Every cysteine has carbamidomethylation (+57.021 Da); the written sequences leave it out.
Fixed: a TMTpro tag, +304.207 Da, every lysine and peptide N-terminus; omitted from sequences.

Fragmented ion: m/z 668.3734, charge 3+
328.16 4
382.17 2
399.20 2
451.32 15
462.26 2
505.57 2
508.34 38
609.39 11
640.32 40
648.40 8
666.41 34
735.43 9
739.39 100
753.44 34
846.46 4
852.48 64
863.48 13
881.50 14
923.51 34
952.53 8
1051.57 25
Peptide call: GYDVIAQAQSGTGK
Match confidence: 99%
Molecular formula: C75[13C]14H145N19[15N]4O28
Mass error: +0.2 ppm
Intensity explained: 97%
Bonds covered: 11 of 13
Neutral mass: 2002.098 Da
Order not shown by the fragments: G1-D3
Annotated peaks: internal AQAQ (399.20) | y1+ (451.32) | y2+ (508.34) | y3+ (609.39) | b3+ (640.32) | y4-H2O+ (648.40) | y4+ (666.41) | y5-H2O+ (735.43) | b4+ (739.39) | y5+ (753.44) | b5+ (852.48) | y6-H2O+ (863.48) | y6+ (881.50) | b6+ (923.51) | y7+ (952.53) | b7+ (1051.57)

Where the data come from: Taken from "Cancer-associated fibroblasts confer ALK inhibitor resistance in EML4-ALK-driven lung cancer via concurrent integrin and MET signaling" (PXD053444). The origin of the sample is Homo sapiens. Sample conditions: run type: fraction series; extract: whole proteome (no phospho-enrichment); tmt channels: vehicle (DMSO) or ALK inhibitor (AL1), monoculture or coculture with fibroblasts, 4 replicates each; fraction: 16. Digested with trypsin. Instrument: Q Exactive.